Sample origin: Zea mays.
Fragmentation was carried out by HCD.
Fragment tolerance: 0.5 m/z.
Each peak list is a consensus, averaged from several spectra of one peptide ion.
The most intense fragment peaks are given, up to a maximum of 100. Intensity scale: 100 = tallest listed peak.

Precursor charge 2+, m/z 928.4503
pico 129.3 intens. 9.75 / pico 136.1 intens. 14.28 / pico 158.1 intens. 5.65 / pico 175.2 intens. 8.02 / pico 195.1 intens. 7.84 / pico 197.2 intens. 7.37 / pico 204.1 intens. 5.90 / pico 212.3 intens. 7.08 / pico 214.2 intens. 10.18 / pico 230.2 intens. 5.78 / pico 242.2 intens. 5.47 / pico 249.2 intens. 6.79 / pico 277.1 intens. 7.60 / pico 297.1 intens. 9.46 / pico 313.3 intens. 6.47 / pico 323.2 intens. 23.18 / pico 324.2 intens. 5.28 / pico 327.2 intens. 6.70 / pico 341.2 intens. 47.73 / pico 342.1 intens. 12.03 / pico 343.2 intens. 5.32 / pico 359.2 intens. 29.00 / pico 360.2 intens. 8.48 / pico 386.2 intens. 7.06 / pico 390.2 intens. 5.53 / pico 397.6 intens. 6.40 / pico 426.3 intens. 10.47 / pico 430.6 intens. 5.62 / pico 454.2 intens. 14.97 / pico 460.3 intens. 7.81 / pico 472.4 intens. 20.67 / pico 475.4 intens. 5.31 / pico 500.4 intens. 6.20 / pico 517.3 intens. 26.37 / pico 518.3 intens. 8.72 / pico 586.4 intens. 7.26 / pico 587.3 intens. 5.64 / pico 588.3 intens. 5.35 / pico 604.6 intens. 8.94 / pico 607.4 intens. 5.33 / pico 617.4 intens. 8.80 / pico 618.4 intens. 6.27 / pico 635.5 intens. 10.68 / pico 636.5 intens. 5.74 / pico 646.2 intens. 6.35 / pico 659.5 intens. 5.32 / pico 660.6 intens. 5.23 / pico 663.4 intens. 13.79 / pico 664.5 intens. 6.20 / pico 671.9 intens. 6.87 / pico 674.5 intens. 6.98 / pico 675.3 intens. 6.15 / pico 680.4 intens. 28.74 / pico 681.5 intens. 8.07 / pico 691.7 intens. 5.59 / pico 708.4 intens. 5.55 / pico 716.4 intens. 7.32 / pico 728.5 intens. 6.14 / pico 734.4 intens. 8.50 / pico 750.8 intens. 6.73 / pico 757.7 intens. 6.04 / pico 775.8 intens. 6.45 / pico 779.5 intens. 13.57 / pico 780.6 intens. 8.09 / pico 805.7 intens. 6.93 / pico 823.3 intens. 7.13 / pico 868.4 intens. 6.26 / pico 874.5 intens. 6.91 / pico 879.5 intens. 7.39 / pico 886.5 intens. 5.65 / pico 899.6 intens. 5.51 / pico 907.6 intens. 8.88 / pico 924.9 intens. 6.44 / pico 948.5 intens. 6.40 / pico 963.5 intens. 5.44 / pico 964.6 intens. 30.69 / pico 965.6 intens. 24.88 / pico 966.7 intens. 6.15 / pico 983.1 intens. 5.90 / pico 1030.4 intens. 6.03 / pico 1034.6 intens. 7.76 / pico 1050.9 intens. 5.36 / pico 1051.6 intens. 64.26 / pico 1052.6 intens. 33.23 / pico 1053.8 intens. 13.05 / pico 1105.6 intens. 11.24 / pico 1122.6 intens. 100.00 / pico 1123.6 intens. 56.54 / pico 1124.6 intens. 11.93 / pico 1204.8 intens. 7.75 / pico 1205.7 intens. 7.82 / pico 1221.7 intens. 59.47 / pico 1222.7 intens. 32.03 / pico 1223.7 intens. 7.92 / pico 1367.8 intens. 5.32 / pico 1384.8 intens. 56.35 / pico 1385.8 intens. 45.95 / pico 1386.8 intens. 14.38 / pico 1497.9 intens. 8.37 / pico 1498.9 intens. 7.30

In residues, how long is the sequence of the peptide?
A total of 17 residues.

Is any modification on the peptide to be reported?
None.

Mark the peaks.
136.1 imm(Y), 158.1 y1-NH3+, 175.2 y1+, 214.2 b2-NH3+, 341.2 b3-H2O+, 359.2 b3+, 360.2 b3+ 13C, 386.2 y3-NH3+, 454.2 b4-H2O+ or y8++, 460.3 y4+, 472.4 b4+, 517.3 y5+, 518.3 y5+ 13C, 607.4 a5+, 617.4 b5-H2O+, 635.5 b5+, 636.5 b5+ 13C, 663.4 y6-NH3+, 664.5 y6-NH3+ 13C, 680.4 y6+, 681.5 y6+ 13C, 716.4 b6-H2O+, 734.4 b6+, 779.5 y7+, 780.6 y7+ 13C, 874.5 b8-H2O+, 907.6 y8+, 964.6 y9+, 1034.6 y10-NH3+, 1051.6 y10+, 1052.6 y10+ 13C, 1105.6 y11-NH3+, 1122.6 y11+, 1123.6 y11+ 13C, 1221.7 y12+, 1222.7 y12+ 13C, 1384.8 y13+, 1385.8 y13+ 13C, 1497.9 y14+, 1498.9 y14+ 13C

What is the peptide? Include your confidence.
- ETQIYVASGQVYGGNNR [almost certain]

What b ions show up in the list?
b3, b4, b5 and b6.